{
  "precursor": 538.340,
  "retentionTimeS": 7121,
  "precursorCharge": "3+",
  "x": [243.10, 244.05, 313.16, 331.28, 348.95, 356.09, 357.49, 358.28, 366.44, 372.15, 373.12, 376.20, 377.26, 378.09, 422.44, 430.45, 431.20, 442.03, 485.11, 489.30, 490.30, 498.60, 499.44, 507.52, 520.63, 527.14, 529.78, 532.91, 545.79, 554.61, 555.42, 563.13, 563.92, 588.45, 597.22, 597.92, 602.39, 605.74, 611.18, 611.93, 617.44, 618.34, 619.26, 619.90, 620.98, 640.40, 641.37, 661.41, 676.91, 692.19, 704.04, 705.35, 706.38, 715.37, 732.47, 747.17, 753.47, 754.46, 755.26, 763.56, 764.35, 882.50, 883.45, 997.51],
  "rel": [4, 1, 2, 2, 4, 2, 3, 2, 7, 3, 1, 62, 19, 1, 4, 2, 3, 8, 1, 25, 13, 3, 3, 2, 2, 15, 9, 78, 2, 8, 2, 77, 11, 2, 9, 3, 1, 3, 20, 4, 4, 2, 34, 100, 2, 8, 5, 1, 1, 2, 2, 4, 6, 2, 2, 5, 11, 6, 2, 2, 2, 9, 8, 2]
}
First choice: (tmt)-SLPLLENQIK(tmt) - confident
Mods: a TMT 6/10/11-plex tag on the N-terminus and a TMT 6/10/11-plex tag on K10; Elemental formula: C68[13C]8H131N15[15N]2O20; Matched intensity: 36%; Bond coverage: 6 of 9; Residues the ladder does not order: S1-L4
Explained peaks: y1 (376.20) | y2 (489.30) | b8^2 (563.13) | y3 (617.44) | b9^2 (619.26) | b4 (640.40) | b5 (753.47) | b5 iso1 (754.46) | b6 (882.50)

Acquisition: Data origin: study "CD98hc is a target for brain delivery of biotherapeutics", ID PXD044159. Organism of origin: Homo sapiens. Proteins were subjected to digestion with trypsin. MS2 spectra: CID, acquired on Orbitrap Fusion. MS2 resolution: low (0.5 m/z tolerance).